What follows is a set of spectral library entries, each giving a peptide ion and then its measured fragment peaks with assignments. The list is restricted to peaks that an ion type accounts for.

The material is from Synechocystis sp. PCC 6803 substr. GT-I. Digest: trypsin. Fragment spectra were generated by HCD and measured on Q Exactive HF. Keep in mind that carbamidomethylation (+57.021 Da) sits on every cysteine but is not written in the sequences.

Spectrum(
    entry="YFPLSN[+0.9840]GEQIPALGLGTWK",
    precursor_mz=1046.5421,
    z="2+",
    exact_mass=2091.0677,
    data=[
    (147.113, 4, "y1"),
    (183.149, 22, "internal-PL-CO"),
    (211.144, 18, "internal-PL"),
    (283.144, 19, "a2"),
    (298.176, 15, "internal-PLS"),
    (311.139, 18, "b2"),
    (333.192, 6, "y2"),
    (339.202, 6, "internal-QIP"),
    (408.191, 9, "b3"),
    (413.203, 15, "internal-PLSN[+0.9840]"),
    (452.287, 10, "internal-PALGL"),
    (491.262, 12, "y4"),
    (599.267, 6, "internal-PLSN[+0.9840]GE"),
    (661.367, 23, "y6"),
    (774.452, 8, "y7"),
    (786.405, 6, "y15²⁺"),
    (882.470, 11, "y17-H2O²⁺"),
    (891.476, 41, "y17²⁺"),
    (924.534, 4, "y9-H2O"),
    (942.541, 100, "y9"),
    (1055.626, 11, "y10"),
    (1183.682, 7, "y11"),
    (1312.726, 5, "y12"),
    (1369.747, 17, "y13"),
    (1484.776, 19, "y14"),
    (1571.806, 26, "y15"),
    (1684.886, 4, "y16"),
    (1781.953, 7, "y17")
]
)
Probability: 99%

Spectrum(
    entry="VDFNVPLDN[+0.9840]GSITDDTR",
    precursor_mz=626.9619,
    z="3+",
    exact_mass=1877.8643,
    data=[
    (175.119, 10, "y1"),
    (183.149, 43, "internal-PL-CO"),
    (186.124, 8, "internal-NV-CO"),
    (187.108, 6, "a2"),
    (211.144, 24, "internal-PL"),
    (214.118, 8, "internal-NV"),
    (215.103, 15, "b2"),
    (215.139, 6, "internal-IT"),
    (235.108, 7, "internal-DF-CO"),
    (262.119, 33, "internal-FN"),
    (263.102, 8, "internal-DF"),
    (276.167, 88, "y2"),
    (326.171, 36, "internal-PLD"),
    (361.186, 9, "internal-FNV"),
    (362.171, 8, "b3"),
    (377.146, 23, "internal-DFN"),
    (391.193, 20, "y3"),
    (441.198, 21, "internal-PLDN[+0.9840]"),
    (448.219, 9, "a4"),
    (459.187, 6, "b4-NH3"),
    (476.214, 44, "b4"),
    (498.221, 8, "internal-PLDN[+0.9840]G"),
    (506.221, 28, "y4"),
    (547.288, 13, "a5"),
    (558.256, 8, "b5-NH3"),
    (575.283, 42, "b5"),
    (585.253, 10, "internal-PLDN[+0.9840]GS"),
    (607.268, 100, "y5"),
    (643.797, 12, "y12-H2O²⁺"),
    (652.802, 34, "y12²⁺"),
    (720.352, 31, "y6"),
    (807.384, 25, "y7"),
    (864.407, 38, "y8"),
    (961.420, 8, "y9-H2O"),
    (979.434, 36, "y9"),
    (1076.448, 11, "y10-H2O"),
    (1094.460, 49, "y10"),
    (1207.545, 11, "y11"),
    (1304.595, 5, "y12")
]
)
Probability: 99%